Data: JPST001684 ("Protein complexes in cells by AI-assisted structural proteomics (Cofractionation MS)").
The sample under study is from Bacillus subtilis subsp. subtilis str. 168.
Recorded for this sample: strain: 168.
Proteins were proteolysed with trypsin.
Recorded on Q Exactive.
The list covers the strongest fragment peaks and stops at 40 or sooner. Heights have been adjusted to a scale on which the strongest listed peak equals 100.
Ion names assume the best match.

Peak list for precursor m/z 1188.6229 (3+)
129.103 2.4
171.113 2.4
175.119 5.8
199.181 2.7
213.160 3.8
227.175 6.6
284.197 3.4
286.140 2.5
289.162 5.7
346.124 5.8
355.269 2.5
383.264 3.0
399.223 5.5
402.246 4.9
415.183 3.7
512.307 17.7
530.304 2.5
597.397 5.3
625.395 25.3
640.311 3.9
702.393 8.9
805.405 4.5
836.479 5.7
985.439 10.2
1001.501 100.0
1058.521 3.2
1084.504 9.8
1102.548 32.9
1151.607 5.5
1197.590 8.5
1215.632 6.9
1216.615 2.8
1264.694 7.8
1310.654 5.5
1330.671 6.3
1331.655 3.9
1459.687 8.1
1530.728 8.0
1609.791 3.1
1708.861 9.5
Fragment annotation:
y1 175.119
y2 289.162
y3 402.246
y4 530.304
y6 702.393
y9 1001.501
y10 1102.548
y11 1215.632
y12 1330.671
y13 1459.687
y14 1530.728
b2 227.175
b3 284.197
b4 383.264
b5 512.307
b6 625.395
b8 836.479
b11 1151.607
b12 1264.694
b15 1609.791
b16 1708.861
a2 199.181
a4 355.269
a6 597.397
internal LG 171.113
internal VI 213.160
internal GVE 286.140
internal SEE 346.124
internal LGVE 399.223
internal VAED 415.183
internal PNPSMI 640.311
Likeliest peptide: LLGVEIPNPSMISEEVIIVAEDLTPSDTAQLNR
Chance of being right: 0.99
Intensity explained: 86%
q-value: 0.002
Protein's organism: Bacillus subtilis
Cleavage: one end was not made by the enzyme